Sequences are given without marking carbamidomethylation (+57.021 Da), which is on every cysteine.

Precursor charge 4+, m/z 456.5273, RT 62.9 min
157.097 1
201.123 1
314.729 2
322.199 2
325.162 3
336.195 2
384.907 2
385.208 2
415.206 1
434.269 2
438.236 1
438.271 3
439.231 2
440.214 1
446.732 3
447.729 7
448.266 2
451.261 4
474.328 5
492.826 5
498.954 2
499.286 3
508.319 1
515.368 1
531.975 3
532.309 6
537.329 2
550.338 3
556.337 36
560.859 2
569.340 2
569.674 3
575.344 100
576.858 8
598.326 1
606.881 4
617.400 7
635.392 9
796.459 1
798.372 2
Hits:
#1 VGGSTRIPAVQEIVRKL, probability 90%
Mods: none | Calculated mass: 1822.0789 Da | Error: +0.7 ppm | Matched intensity: 63% | Bonds covered: 7 of 16 | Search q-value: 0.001 | Observed mass: 1822.080 Da | Order not fixed by the main ion series: T5-I7, P8-E12, V14-L17
Fragment annotation:
515.368 → y4
314.729 → y5(2+)
576.858 → y10(2+)
384.907 → y10(3+)
508.319 → y13(3+)
537.329 → y14(3+)
556.337 → y15(3+)
575.344 → y16(3+)
157.097 → b2
336.195 → b7(2+)
598.326 → b12(2+)

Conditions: The analysed material came from Chlamydomonas reinhardtii. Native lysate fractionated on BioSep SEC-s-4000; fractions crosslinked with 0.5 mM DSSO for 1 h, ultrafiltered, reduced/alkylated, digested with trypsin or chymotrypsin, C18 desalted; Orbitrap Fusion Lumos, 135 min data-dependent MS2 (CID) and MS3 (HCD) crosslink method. Proteins were cut into peptides with chymotrypsin. MS instrument: Orbitrap Fusion Lumos | fragmentation: CID.